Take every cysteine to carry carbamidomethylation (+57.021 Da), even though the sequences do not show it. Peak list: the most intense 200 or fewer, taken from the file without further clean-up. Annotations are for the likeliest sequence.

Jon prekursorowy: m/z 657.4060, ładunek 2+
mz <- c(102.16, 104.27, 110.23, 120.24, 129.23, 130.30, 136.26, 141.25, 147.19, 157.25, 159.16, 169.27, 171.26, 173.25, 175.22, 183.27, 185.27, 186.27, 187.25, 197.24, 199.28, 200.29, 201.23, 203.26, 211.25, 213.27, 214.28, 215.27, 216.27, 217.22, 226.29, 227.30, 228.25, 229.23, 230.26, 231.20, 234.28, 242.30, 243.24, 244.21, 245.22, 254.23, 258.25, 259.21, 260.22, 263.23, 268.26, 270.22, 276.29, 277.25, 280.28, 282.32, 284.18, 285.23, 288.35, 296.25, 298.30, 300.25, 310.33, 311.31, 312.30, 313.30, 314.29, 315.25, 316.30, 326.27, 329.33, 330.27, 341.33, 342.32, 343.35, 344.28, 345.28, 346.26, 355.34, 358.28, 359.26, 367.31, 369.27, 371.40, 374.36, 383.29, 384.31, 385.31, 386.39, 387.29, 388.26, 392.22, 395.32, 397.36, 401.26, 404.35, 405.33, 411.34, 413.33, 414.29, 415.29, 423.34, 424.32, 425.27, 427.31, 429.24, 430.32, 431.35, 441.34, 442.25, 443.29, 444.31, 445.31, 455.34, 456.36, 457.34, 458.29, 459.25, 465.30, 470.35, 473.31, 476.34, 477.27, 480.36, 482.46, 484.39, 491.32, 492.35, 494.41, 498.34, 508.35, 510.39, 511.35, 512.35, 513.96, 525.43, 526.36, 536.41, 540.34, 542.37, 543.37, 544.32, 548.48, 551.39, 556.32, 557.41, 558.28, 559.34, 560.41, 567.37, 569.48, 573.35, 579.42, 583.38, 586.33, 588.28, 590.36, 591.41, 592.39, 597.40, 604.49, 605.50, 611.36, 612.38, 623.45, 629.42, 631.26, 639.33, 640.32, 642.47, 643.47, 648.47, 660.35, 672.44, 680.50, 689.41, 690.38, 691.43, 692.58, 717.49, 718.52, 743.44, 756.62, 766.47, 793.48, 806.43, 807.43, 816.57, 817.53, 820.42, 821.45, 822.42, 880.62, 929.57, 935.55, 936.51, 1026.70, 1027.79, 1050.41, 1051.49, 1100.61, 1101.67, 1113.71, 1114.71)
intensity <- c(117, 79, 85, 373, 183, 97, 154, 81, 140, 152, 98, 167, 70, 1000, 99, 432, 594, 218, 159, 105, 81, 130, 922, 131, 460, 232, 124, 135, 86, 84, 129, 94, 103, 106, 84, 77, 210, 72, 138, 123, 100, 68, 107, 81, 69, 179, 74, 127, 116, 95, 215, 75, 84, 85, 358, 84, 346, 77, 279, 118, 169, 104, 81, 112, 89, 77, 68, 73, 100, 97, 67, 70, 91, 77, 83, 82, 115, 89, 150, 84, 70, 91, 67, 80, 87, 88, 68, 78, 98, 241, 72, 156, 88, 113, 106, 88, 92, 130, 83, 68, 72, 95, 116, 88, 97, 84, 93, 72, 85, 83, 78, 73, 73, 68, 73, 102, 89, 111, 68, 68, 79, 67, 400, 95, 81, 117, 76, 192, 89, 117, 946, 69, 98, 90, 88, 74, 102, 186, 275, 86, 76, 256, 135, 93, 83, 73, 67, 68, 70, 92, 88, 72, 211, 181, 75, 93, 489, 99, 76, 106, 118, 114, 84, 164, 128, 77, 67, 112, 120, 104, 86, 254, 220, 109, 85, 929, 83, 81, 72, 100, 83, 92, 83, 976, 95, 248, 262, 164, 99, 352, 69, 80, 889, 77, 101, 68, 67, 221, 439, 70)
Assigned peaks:
| m/z | ion |
|---|---|
| 173.25 | a2 |
| 816.57 | y8 |
| 513.96 | y10²⁺ |
| 717.49 | y7 |
| 201.23 | b2 |
| 1026.70 | y10 |
| 604.49 | y6 |
| 1113.71 | y11 |
| 491.32 | y5 |
| 288.35 | b3 |
| 929.57 | y9 |
| 404.35 | y4 |
| 147.19 | y1 |
| 270.22 | b3-H2O |
| 498.34 | b5 |
| 648.47 | precursor-H2O²⁺ |
| 470.35 | a5 |
| 605.50 | y6 13C |
| 817.53 | y8 13C |
| 492.35 | y5 13C |
| 597.40 | b6 |
| 367.31 | b4-H2O |
| 473.31 | y5-H2O |
| 387.29 | y4-NH3 |
| 718.52 | y7 13C |
| 385.31 | b4 |
| 1027.79 | y10 13C |
| 330.27 | y3-NH3 |
| 465.30 | y9²⁺ |
| 579.42 | b6-H2O |
| 1114.71 | y11 13C |
| 329.33 | y3-H2O |
| 480.36 | b5-H2O |
Shortlist:
- SLSPLVLLSGISK | 0.99
Formula: C60H108N14O18 | Calculated monoisotopic mass: 1312.7966 Da | Precursor error: +0.6 ppm

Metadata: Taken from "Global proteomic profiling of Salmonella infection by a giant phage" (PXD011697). The sample comes from Salmonella phage SPN3US. Sample details: material: cells; medium: M9CA medium with glucose. Digestion of the proteins employed trypsin. The spectra were recorded on Orbitrap Fusion Lumos. Fragments were measured at unit resolution, so match them within 0.5 m/z.